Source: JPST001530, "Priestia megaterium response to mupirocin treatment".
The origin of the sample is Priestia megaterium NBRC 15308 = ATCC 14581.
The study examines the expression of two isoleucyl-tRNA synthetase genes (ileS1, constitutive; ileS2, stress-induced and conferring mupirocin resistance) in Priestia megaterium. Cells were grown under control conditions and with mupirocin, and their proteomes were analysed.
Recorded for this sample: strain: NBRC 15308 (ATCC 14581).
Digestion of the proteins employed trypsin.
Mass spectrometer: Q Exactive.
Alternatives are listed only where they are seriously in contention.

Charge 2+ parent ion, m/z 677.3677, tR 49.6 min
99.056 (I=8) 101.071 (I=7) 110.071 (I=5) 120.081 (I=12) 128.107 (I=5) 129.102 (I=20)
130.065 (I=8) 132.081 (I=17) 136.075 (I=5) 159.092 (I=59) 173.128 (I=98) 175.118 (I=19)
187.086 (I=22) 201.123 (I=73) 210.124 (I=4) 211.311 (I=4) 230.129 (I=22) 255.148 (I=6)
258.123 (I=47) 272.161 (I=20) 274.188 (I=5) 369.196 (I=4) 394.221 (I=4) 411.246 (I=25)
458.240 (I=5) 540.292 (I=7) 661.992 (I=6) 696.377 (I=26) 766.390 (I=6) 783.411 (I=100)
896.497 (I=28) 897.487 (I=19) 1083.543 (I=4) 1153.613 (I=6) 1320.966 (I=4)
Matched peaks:
- y(1), 175.118
- y(2), 274.188
- y(3), 411.246
- y(4), 540.292
- y(6), 696.377
- y(7), 783.411
- y(8), 896.497
- y(10), 1153.613
- b(2), 201.123
- b(3), 272.161
- b(4), 458.240
- y(3)-NH3, 394.221
- y(7)-NH3, 766.390
- a(2), 173.128
- internal AW-CO, 230.129
- internal AW, 258.123
- H immonium, 110.071
- W immonium, 159.092
Rank 1: TVAWISGVEHVR
Confidence in the match: 0.99
Alternatives: none
Theoretical neutral mass: 1352.7201 Da; Precursor error: +0.6 ppm; Protein's organism: Priestia megaterium; Measured neutral mass: 1352.721 Da; Order not shown by the fragments: T1-V2, G7-V8